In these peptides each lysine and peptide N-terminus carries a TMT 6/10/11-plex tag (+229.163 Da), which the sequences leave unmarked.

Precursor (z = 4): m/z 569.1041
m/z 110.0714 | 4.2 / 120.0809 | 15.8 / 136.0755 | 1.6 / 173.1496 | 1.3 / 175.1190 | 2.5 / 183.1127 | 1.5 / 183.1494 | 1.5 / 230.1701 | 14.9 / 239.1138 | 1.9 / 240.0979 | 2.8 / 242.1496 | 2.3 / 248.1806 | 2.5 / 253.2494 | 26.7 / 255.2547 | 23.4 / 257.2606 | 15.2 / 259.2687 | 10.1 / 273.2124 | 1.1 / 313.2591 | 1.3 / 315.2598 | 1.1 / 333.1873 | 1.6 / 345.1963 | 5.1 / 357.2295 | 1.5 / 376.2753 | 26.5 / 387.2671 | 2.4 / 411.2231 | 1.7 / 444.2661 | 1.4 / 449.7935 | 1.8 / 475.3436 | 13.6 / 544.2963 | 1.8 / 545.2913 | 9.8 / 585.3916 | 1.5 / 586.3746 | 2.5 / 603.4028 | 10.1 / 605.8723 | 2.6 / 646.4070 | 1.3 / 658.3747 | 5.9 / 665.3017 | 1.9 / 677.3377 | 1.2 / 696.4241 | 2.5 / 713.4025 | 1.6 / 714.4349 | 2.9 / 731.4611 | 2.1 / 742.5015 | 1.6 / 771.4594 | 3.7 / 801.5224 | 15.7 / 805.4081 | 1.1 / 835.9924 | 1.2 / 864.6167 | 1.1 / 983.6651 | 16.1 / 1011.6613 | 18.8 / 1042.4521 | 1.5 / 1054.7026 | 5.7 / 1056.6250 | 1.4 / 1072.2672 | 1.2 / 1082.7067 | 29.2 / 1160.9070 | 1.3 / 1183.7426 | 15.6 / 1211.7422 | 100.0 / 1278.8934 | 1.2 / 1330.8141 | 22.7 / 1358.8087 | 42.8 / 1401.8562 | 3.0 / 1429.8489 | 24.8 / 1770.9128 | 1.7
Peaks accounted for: {"y1": 376.2753, "y2": 475.3436, "y3": 603.4028, "y4": 731.4611, "b1": 345.1963, "b2": 444.2661, "b3": 801.5224, "b4(2+)": 449.7935, "b5": 1011.6613, "b6": 1082.7067, "b7": 1211.7422, "b8": 1358.8087, "b9": 1429.8489, "b11(2+)": 835.9924, "y3-H2O": 585.3916, "y3-NH3": 586.3746, "y4-NH3": 714.4349, "a5": 983.6651, "a6": 1054.7026, "a7": 1183.7426, "a8": 1330.8141, "a9": 1401.8562, "internal LQ": 242.1496, "internal PIAE": 411.2231, "immonium F": 120.0809, "whole tag": 230.1701}
Rank 1: DVKPIAEFALQQVK (confidence 0.99)
Modified residues: only the fixed ones; Elemental formula: C97[13C]12H180N21[15N]3O27; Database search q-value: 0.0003; Source protein: protein disulfide-isomerase (KIW84_020884, A0A9D4Y8K6); Protein positions: 122-135; Protein's organism: Pisum sativum; Neutral mass: 2272.387 Da

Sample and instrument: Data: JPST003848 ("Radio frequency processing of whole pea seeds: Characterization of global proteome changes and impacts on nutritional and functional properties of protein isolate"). Biological source: Lathyrus oleraceus subsp. oleraceus. Sample details: material: seed protein isolate. Digestion was done with trypsin. What were the spectra measured on? Q Exactive.